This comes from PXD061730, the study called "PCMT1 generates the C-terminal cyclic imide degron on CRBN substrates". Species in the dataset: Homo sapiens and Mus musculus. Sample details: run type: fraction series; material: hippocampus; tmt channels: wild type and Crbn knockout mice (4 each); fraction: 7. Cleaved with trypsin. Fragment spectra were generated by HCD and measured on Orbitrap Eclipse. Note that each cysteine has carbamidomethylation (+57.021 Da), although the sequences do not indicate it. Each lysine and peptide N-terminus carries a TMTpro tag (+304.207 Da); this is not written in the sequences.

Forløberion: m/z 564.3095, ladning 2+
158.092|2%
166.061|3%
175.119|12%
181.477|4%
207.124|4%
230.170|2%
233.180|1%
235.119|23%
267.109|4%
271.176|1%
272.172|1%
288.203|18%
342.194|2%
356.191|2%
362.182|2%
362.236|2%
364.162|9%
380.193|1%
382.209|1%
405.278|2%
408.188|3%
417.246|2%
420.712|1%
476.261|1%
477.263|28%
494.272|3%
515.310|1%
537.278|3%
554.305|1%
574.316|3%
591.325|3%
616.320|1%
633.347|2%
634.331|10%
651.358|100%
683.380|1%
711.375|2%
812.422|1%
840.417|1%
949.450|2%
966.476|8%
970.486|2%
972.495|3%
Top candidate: GDPHELR [almost certain, 99%]
Chemical formula: C42[13C]7H79N13[15N]2O15
Error: -1.0 ppm
Intensity explained: 84%
Bond coverage: 6 of 6
Measured neutral mass: 1126.604 Da
Fragment assignments:
* 158.092 = y1-NH3
* 175.119 = y1
* 207.124 = int. PH-CO
* 235.119 = int. PH
* 267.109 = int. HE
* 271.176 = y2-NH3
* 288.203 = y2
* 356.191 = b4++
* 362.182 = int. HEL-H2O
* 362.236 = b1
* 364.162 = int. PHE
* 380.193 = int. HEL
* 417.246 = y3
* 420.712 = b5++
* 477.263 = b2
* 537.278 = y4-NH3
* 554.305 = y4
* 574.316 = b3
* 633.347 = y5-H2O
* 634.331 = y5-NH3
* 651.358 = y5
* 683.380 = a4
* 711.375 = b4
* 812.422 = a5
* 840.417 = b5